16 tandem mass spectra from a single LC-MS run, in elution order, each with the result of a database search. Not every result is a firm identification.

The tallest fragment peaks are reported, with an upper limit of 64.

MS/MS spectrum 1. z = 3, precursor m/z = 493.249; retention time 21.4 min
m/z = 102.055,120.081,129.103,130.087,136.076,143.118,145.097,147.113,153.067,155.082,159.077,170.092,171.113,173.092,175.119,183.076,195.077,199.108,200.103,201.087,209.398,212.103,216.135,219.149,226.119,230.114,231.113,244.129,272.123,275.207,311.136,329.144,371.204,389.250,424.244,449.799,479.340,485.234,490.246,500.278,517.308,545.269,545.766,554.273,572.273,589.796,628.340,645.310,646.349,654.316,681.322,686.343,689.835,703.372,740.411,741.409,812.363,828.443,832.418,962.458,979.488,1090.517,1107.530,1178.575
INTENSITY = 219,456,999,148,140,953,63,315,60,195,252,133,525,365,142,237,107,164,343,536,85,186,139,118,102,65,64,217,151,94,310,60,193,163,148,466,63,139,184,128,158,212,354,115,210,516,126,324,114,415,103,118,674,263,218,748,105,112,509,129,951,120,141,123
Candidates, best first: {"VAEAQFE[Carbamidomethyl]EQNKK": "45%", "VAEAQFEE[Carbamidomethyl]QNKK": "30%"}
Identified fragments (top candidate):
- y1-H2O, 129.103
- a2, 143.118
- y7, 979.488
- y11^2, 689.835
- internal AE, 201.087
- b2, 171.113
- y9^2, 589.796
- y6, 832.418
- F immonium, 120.081
- y10^2, 654.316
- internal AE-CO, 173.092
- y8-NH3^2, 545.766
- internal AQ, 200.103
- y10-H2O^2, 645.310
- y1, 147.113
- internal EAQ-H2O, 311.136
- internal AE-H2O, 183.076
- E immonium, 102.055
- y8-H2O^2, 545.269
- internal QNK, 371.204
- y7^2, 490.246
- y3, 389.250
- y4, 517.308
- internal AEA, 272.123
- y1-NH3, 130.087
- y8, 1107.530
- y7-NH3, 962.458
- y4-NH3, 500.278
- y5-H2O, 628.340
- y9, 1178.575
- y8-NH3, 1090.517
- y8^2, 554.273
- y5, 646.349
- y11-NH3^2, 681.322
- y2, 275.207
- internal EAQ, 329.144

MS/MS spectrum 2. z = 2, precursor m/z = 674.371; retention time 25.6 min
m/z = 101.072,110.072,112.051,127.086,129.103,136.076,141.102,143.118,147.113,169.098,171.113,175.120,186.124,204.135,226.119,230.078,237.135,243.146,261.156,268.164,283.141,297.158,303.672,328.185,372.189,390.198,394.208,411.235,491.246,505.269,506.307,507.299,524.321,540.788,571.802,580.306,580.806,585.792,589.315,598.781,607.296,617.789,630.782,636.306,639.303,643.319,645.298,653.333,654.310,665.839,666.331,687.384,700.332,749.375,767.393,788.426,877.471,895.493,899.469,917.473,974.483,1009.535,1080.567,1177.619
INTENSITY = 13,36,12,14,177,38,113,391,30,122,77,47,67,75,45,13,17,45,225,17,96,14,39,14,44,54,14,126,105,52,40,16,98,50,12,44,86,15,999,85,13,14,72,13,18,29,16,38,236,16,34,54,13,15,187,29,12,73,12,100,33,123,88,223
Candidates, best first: {"GIPANKIYTE[Carbamidomethyl]GK": "65%", "GIPANKIYTEGK[Carbamidomethyl]": "5%"}
Identified fragments (top candidate):
- y10^2, 589.315
- a2, 143.118
- y5, 654.310
- y10, 1177.619
- y6, 767.393
- y1-H2O, 129.103
- internal PANK, 411.235
- y8, 1009.535
- internal PA, 169.098
- internal PA-CO, 141.102
- y4, 491.246
- internal PANKI, 524.321
- internal PAN, 283.141
- y9, 1080.567
- y10-NH3^2, 580.806
- b2, 171.113
- y2, 204.135
- y7, 895.493
- y2-H2O, 186.124
- y3, 390.198
- internal PANKIY, 687.384
- y8^2, 505.269
- y9^2, 540.788
- internal NK, 243.146
- y10-H2O^2, 580.306
- y3-H2O, 372.189
- Y immonium, 136.076
- y1, 147.113
- b3, 268.164
- y7-H2O, 877.471

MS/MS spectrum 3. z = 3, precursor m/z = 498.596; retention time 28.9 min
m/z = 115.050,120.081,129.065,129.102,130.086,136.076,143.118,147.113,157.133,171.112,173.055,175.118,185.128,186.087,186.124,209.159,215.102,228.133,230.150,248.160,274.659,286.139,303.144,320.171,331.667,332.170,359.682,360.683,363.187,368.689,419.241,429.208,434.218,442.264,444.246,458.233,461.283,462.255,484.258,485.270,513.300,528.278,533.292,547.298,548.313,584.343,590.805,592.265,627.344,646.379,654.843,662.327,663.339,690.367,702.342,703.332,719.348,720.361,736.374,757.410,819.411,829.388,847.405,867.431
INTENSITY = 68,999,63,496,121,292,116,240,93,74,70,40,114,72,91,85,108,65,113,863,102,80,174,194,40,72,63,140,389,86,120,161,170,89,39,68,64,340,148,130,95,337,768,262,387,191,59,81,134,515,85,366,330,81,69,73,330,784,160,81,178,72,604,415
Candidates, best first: {"[Carbamyl]-AAKDVVFGDSARSK": "85%"}
Mods: carbamylation on the N-terminus
Formula: C63H104N20O22
Identified fragments:
- F immonium, 120.081
- y7, 720.361
- y10^2, 533.292
- y1-H2O, 129.102
- y8, 867.431
- y5, 548.313
- b5, 528.278
- y6, 663.339
- y1, 147.113
- y8^2, 434.218
- b4, 429.208
- y7^2, 360.683
- b6, 627.344
- y1-NH3, 130.086
- internal DV, 215.102
- y5^2, 274.659
- internal KDVV, 442.264
- y12^2, 654.843
- y13^2, 690.367
- y7-NH3, 703.332
- y6^2, 332.170
- b2, 186.087
- internal GD, 173.055
- y7-H2O, 702.342
- b1, 115.050
- y4, 461.283
- y11^2, 590.805

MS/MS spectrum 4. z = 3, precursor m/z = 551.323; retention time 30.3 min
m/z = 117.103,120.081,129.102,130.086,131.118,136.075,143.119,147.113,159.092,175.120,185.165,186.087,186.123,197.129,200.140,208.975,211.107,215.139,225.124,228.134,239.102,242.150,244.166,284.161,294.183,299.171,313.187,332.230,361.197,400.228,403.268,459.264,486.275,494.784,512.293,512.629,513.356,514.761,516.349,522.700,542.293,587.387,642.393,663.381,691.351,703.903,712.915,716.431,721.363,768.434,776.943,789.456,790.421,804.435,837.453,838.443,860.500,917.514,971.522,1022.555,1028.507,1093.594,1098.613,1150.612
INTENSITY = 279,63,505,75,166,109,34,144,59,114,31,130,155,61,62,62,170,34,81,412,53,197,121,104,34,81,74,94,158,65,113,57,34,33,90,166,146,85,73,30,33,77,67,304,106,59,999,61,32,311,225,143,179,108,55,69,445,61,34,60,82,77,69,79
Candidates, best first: {"QVTNGAQPLGAVIAK[Carbamidomethyl]K": "35%"}
Identified fragments:
- y14^2, 712.915
- y1-H2O, 129.102
- b2, 228.134
- internal LGA, 242.150
- b2-NH3, 211.107
- y1, 147.113
- y3, 403.268
- y2, 332.230
- y1-NH3, 130.086
- y4, 516.349
- a2, 200.140
- y14-H2O^2, 703.903

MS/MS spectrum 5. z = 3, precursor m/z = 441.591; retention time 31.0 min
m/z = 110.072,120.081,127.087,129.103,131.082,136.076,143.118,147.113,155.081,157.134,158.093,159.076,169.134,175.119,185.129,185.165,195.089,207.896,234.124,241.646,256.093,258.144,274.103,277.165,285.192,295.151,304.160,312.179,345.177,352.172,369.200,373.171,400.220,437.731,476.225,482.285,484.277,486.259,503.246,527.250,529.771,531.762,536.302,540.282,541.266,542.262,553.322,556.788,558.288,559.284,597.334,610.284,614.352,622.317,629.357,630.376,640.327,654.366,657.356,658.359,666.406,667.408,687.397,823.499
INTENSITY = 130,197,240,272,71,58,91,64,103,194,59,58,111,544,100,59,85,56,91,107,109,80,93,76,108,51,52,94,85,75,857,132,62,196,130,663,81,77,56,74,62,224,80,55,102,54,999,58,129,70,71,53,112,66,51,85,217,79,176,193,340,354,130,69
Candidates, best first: {"[Carbamyl]-IKDTGVIALGHR": "85%"}
Mods: carbamylation on the N-terminus
Formula: C57H99N19O17
Identified fragments:
- y5, 553.322
- y3, 369.200
- y4, 482.285
- y1, 175.119
- y6, 666.406
- a1, 129.103
- b6-NH3, 640.327
- internal IA-CO, 157.134
- b6, 657.356
- internal DTGV, 373.171
- H immonium, 110.072
- b5, 558.288
- internal DTG-H2O, 256.093
- b2, 285.192
- y4^2, 241.646
- b5-NH3, 541.266
- internal IA, 185.129
- y2, 312.179
- internal DTG, 274.103
- internal GH, 195.089
- internal KDT, 345.177
- internal TGV, 258.144
- y5^2, 277.165
- y3-NH3, 352.172
- internal TG-CO, 131.082
- b3, 400.220
- y1-NH3, 158.093
- internal TG, 159.076
- b5-H2O, 540.282
- y2-NH3, 295.151

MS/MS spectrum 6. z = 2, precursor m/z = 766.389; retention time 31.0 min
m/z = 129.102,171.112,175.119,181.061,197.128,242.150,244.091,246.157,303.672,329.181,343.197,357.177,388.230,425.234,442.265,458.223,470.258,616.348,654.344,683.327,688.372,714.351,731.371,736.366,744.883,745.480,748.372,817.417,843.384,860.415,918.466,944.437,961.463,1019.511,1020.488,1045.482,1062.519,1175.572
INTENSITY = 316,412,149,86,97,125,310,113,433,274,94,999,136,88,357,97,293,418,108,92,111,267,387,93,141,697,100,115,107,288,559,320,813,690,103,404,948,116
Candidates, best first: {"LGADLTTEDGK[Carbamyl]AAAR": "90%"}
Mods: carbamylation on K11
Formula: C62H106N20O25
Identified fragments:
- b4, 357.177
- y10, 1062.519
- y9, 961.463
- y6, 616.348
- b2, 171.112
- y10-NH3, 1045.482
- y7, 731.371
- a5, 442.265
- y9-NH3, 944.437
- internal GAD, 244.091
- b5, 470.258
- y8, 860.415
- a4, 329.181
- y7-NH3, 714.351
- y1, 175.119
- y4, 388.230
- b3, 242.150
- y2, 246.157
- b7-H2O, 654.344
- y8-NH3, 843.384

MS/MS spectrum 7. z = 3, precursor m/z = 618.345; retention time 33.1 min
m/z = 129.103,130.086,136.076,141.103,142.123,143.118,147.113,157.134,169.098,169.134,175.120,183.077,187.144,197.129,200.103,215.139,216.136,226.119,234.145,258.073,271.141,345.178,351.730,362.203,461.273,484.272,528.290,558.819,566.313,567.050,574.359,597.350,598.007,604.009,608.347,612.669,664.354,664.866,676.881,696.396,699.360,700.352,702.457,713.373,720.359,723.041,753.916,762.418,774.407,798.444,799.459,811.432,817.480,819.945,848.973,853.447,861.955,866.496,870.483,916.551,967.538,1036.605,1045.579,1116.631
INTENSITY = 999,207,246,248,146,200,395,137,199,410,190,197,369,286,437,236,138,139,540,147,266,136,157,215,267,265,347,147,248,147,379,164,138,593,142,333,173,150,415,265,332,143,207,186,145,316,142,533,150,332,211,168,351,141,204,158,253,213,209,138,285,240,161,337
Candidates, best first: {"LTDK[Carbamyl]HVAEVDKLVQSK": "90%"}
Mods: carbamylation on K4
Formula: C80H137N23O27
From protein: Ribosome-recycling factor (frr, A0AAW3N901)
Position in protein: 164-179
Identified fragments:
- y1-H2O, 129.103
- y2, 234.145
- y12^2, 676.881
- y1, 147.113
- y5, 574.359
- a2, 187.144
- y7, 817.480
- y10, 1116.631
- prec-NH3^3, 612.669
- b2-H2O, 197.129
- y4, 461.273
- y15-NH3^2, 861.955
- b2, 215.139
- y3, 362.203
- y7-H2O, 799.459
- y1-NH3, 130.086
- y6, 702.457
- y14-NH3^2, 811.432
- y9, 1045.579
- y6^2, 351.730
- y10^2, 558.819
- b6-NH3, 720.359
- y13-NH3^2, 753.916
- y11^2, 608.347
- y14^2, 819.945
- y2-H2O, 216.136
- y8, 916.551
- y3-NH3, 345.178

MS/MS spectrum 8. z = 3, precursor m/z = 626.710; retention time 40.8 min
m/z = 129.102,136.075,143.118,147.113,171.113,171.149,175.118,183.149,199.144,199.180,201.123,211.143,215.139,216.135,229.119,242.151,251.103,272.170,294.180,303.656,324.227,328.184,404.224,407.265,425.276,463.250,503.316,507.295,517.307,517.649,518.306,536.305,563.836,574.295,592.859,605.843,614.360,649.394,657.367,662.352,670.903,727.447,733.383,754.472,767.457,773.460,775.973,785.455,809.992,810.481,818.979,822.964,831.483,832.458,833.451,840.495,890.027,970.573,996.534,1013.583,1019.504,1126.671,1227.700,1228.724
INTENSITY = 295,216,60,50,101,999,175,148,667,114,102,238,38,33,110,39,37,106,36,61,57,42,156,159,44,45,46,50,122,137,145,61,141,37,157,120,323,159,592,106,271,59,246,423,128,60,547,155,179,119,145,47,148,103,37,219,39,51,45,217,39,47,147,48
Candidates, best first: {"VVEPLITLGK[Carbamyl]KPSLANR": "80%"}
Identified fragments:
- a2, 171.149
- b2, 199.144
- y6, 657.367
- y14^2, 775.973
- y11^2, 614.360
- y12^2, 670.903
- internal PL, 211.143
- y15^2, 840.495
- y9, 1013.583
- y1, 175.118
- y7, 785.455
- internal PL-CO, 183.149
- y15-H2O^2, 831.483
- y10^2, 563.836
- y14^3, 517.649
- y7-H2O, 767.457
- y11-NH3^2, 605.843
- internal VE, 229.119
- internal SL, 201.123
- internal LG, 171.113
- internal LG-CO, 143.118
- y13^2, 727.447
- internal PLI, 324.227
- y9^2, 507.295
- y10, 1126.671
- internal PLIT, 425.276
- b3, 328.184
- y16^2, 890.027
- internal IT, 215.139

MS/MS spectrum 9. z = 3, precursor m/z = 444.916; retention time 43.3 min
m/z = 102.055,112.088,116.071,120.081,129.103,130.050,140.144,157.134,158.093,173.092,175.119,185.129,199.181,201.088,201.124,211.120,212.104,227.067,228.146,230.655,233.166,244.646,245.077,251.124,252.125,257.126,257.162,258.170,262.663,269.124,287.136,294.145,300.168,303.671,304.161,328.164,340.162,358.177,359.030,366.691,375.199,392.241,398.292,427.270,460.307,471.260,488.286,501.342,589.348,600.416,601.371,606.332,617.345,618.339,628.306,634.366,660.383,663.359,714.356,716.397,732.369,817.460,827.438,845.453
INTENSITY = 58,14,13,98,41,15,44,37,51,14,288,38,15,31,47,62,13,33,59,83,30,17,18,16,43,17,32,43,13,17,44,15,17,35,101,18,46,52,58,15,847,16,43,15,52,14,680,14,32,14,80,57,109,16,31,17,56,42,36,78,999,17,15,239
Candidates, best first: no peptide assigned

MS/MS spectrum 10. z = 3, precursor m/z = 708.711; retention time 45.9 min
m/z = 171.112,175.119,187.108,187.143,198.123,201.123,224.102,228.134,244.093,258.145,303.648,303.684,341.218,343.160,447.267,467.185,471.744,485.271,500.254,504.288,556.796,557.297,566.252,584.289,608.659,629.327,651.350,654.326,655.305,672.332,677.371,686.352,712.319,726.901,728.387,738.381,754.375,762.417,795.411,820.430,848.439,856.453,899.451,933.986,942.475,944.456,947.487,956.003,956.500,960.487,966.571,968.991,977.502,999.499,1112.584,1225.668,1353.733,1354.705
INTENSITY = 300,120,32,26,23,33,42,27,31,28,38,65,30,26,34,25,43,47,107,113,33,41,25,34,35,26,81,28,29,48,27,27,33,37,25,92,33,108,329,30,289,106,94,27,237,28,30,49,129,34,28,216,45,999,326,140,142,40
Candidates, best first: {"AVSK[Carbamyl]GDAVQLIGFGSFGSGKR": "90%"}
Mods: carbamylation on K4
Formula: C93H150N28O29
From protein: Bacterial DNA-binding family protein (hupB, A0A081V8L5)
Position in protein: 35-55
Identified fragments:
- y10, 999.499
- y8, 795.411
- y11, 1112.584
- b2, 171.112
- y17^2, 848.439
- y9, 942.475
- y19-NH3^2, 968.991
- y13, 1353.733
- y12, 1225.668
- y1, 175.119
- y5, 504.288
- y15^2, 762.417
- y10^2, 500.254
- b9, 899.451
- y7, 738.381
- y6, 651.350
- b7, 672.332
- y19^2, 977.502
- y9^2, 471.744
- y11^2 M+1, 557.297
- y14^2, 726.901
- y4, 447.267
- b8-NH3, 754.375
- y11^2, 556.796
- internal VS, 187.108
- internal GDA, 244.093
- internal VQL, 341.218
- b7-NH3, 655.305
- b3, 258.145
- b7-H2O, 654.326
- y13^2, 677.371
- internal VQ, 228.134
- y18^2, 933.986
- internal GDAV, 343.160
- b15-H2O^2, 728.387

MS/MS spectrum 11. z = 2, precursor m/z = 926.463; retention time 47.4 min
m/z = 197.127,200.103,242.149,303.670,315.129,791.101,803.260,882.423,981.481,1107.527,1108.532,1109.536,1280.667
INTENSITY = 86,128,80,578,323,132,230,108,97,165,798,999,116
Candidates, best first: {"GWALWQQVEQYMRR with an M+1 precursor": "60%"}
Identified fragments:
- y8, 1109.536
- y6, 882.423
- y7, 981.481

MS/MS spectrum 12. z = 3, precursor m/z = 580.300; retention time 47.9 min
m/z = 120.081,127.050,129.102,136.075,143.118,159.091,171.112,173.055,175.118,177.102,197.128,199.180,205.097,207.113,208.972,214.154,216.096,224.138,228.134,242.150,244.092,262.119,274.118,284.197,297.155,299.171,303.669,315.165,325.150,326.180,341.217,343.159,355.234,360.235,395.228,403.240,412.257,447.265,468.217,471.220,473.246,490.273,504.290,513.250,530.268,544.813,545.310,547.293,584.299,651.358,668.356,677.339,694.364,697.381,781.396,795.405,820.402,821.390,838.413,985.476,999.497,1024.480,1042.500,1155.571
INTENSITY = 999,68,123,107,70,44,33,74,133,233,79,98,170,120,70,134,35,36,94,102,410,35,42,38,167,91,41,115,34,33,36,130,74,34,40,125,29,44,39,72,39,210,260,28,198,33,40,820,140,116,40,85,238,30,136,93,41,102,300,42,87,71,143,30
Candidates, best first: no reliable match

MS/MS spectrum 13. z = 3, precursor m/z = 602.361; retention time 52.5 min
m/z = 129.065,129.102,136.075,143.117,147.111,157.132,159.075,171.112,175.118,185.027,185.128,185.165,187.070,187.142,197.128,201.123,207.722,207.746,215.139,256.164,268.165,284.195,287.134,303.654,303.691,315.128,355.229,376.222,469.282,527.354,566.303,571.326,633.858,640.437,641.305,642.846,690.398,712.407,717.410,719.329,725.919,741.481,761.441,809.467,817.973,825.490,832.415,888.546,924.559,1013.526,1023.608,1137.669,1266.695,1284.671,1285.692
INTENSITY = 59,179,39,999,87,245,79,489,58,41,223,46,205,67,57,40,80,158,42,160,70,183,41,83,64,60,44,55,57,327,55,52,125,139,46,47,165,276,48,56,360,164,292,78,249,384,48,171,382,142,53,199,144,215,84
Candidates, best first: {"AVLAALENVVLGSVH[Carbamidomethyl]KK": "65%", "AVLAALENVVLGSVHK[Carbamidomethyl]K": "10%"}
Identified fragments (top candidate):
- a2, 143.117
- b2, 171.112
- y7, 825.490
- y8, 924.559
- y13^2, 725.919
- y14^2, 761.441
- y6, 712.407
- y15^2, 817.973
- internal LA-CO, 157.132
- internal LA, 185.128
- y10, 1137.669
- b3, 284.195
- y1-H2O, 129.102
- y12^2, 690.398
- internal LAA, 256.164
- y11, 1266.695
- y11^2, 633.858
- y1, 147.111
- y15-NH3^2, 809.467
- y3, 469.282
- y13-NH3^2, 717.410
- b4, 355.229

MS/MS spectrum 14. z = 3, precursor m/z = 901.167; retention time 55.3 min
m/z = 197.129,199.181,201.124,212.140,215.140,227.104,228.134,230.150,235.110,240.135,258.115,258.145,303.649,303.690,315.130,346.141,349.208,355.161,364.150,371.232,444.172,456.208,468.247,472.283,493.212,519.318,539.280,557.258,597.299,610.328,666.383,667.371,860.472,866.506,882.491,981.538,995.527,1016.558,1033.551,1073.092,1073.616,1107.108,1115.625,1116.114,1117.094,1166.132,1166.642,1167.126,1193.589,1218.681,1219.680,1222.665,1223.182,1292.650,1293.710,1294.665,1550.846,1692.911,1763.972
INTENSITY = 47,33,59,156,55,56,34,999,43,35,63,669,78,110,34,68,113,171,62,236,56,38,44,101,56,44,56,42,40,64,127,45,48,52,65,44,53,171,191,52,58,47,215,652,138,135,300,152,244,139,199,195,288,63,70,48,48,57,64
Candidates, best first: {"[Carbamidomethyl]-SLLTPEQIAAAQKANLESLFGLTTK": "40%"}
Identified fragments:
- a2, 230.150
- b2, 258.145
- y22^2 M+1, 1166.642
- b3, 371.232
- y21^2, 1115.625
- y11, 1222.665
- internal PEQ, 355.161
- b23-H2O^2, 1218.681
- y22^2, 1166.132
- y6, 666.383
- y3, 349.208
- b4, 472.283
- y12, 1293.710
- internal SL, 201.124
- internal PEQIA, 539.280
- internal PE, 227.104
- internal LT, 215.140
- y9, 995.527
- y8, 866.506
- y21-NH3^2, 1107.108
- internal LT-H2O, 197.129
- internal PEQI, 468.247
- y5, 519.318
- internal TPEQ, 456.208
- b2-H2O, 240.135
- internal NL, 228.134

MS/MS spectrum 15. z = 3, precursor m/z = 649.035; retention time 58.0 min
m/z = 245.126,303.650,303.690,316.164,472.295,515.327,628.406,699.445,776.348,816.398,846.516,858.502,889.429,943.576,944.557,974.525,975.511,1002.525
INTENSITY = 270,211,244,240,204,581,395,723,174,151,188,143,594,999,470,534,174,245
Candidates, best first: {"ETQQGPLLIPFAIGLIGR with a sodium ion in place of a proton (+21.982 Da); the site is not settled": "40%"}
Identified fragments:
- y9, 943.576
- y7, 699.445
- b8, 889.429
- y5, 515.327
- a9, 974.525
- y6, 628.406
- internal PF, 245.126
- b9, 1002.525
- internal PFA, 316.164
- y9^2, 472.295
- y8, 846.516
- b7, 776.348

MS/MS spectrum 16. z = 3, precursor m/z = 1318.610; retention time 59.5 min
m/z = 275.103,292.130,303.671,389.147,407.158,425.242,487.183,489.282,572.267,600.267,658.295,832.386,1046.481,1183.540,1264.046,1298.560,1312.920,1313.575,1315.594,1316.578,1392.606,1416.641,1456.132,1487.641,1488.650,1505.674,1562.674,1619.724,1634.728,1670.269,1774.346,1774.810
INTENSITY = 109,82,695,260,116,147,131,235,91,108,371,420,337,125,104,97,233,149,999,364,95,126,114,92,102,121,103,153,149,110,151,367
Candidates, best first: {"QYDPLVDLVQAVTADNYFGSVFATPGDVDNNDNSLR with an aluminium ion in place of three protons (+23.958 Da) (unlocalised)": "40%"}
Identified fragments:
- y12, 1315.594
- y7, 832.386
- y12^2, 658.295
- y9, 1046.481
- b3-H2O, 389.147
- y4, 489.282
- prec-NH3^3, 1312.920
- y30^2, 1619.724
- y33^2, 1774.346
- y15, 1634.728
- internal DPLV, 425.242
- b4-NH3, 487.183
- y13, 1416.641
- y28^2, 1505.674
- b3, 407.158
- y27^2, 1456.132
- b2-NH3, 275.103
- b5-NH3, 600.267
- y12-NH3, 1298.560
- b2, 292.130

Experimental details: Sample from Burkholderia sp. H5.7(2011). Experimental condition: strain: SRS-46; genome: SAMN08567954; material: cells; treatment: uranyl nitrate; dose: 1000 µM uranium; time: 1 day; medium: 4 M medium with 0.04% yeast extract. Protease used: trypsin. Analysis was carried out on Q Exactive.